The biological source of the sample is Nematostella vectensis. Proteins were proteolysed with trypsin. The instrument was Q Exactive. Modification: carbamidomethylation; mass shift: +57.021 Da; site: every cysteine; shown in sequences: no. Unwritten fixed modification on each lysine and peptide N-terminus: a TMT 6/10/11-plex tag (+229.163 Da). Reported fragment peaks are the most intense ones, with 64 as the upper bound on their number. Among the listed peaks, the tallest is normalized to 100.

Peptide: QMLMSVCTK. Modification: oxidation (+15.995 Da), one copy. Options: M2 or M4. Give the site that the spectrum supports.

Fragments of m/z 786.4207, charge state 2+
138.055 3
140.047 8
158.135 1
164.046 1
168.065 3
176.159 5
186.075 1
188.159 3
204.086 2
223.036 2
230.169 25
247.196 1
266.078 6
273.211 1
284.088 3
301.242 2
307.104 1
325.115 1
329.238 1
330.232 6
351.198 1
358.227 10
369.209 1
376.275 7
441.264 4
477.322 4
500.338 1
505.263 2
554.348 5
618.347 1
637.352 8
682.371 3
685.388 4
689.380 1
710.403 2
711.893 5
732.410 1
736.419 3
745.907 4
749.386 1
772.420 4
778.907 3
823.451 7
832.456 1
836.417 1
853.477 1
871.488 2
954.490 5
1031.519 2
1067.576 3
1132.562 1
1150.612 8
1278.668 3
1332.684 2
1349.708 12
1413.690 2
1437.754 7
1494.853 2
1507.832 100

Ion(s) b2 at 505.263, y6 at 954.490 and y7 at 1067.576: match for M2, no match for M4. The site turns out to be M2: QM(+15.99)LMSVCTK.

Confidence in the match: 99%
Identified fragments:
- whole tag, 230.169
- b1, 358.227
- y3, 637.352
- y8-CH4SO, 1150.612
- y1, 376.275
- y5, 823.451
- a1, 330.232
- y6, 954.490
- b3-CH4SO, 554.348
- b2-CH4SO, 441.264
- b4-CH4SO, 685.388
- y2, 477.322
- b5-CH4SO, 772.420
- y7, 1067.576
- y4, 736.419
- b6-CH4SO, 871.488
- b2, 505.263
- b7-CH4SO, 1031.519
- b8-CH4SO, 1132.562
- b4, 749.386
- b3, 618.347
- b5, 836.417